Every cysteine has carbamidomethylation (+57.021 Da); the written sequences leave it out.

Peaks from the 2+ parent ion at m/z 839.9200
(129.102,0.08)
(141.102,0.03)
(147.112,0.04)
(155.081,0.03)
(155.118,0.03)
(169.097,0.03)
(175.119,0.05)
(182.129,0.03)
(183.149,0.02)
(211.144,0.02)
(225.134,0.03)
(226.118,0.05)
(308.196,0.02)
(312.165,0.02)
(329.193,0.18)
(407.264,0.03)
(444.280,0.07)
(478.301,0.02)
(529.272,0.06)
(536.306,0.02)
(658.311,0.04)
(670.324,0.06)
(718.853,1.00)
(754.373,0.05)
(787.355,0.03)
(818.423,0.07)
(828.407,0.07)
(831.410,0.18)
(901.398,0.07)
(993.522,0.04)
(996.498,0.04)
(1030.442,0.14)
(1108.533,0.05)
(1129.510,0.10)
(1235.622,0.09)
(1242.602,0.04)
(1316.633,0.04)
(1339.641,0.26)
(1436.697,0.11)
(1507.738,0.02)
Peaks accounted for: y1 = 175.12, y3 = 329.19, y5 = 529.27, y6 = 658.31, y7 = 787.36, y8 = 901.40, y9 = 1030.44, y10 = 1129.51, y11 = 1242.60, y12 = 1339.64, y12^2 = 670.32, y13 = 1436.70, y13^2 = 718.85, y14 = 1507.74, y14^2 = 754.37, y3-NH3 = 312.17, b2-H2O = 225.13, b2-NH3 = 226.12, precursor-NH3^2 = 831.41, internal-AP-CO = 141.10, internal-PG = 155.08, internal-AP = 169.10, internal-PL-CO = 183.15, internal-PL = 211.14, internal-PPL = 308.20, internal-PPLV = 407.26, internal-PPLVE = 536.31
Candidates: {"(carb)-KAPPLVENEEAEPGR": "99%"}
Modified residues: carbamylation on the N-terminus
Calculated monoisotopic mass: 1677.8322 Da
Error: -4.0 ppm
Intensity explained: 80%
Cleavages seen: 12 of 14
Protein's organism: Homo sapiens
Precursor neutral mass: 1677.825 Da
Order taken from the database: A11-E12, P13-G14

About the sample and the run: The sample derives from Homo sapiens. Sample details: run type: fraction series; strain: HEK293; material: cells; dose: 250 µg peptide; fraction: 02. The proteins had been digested by trypsin. Fragmentation was done with HCD.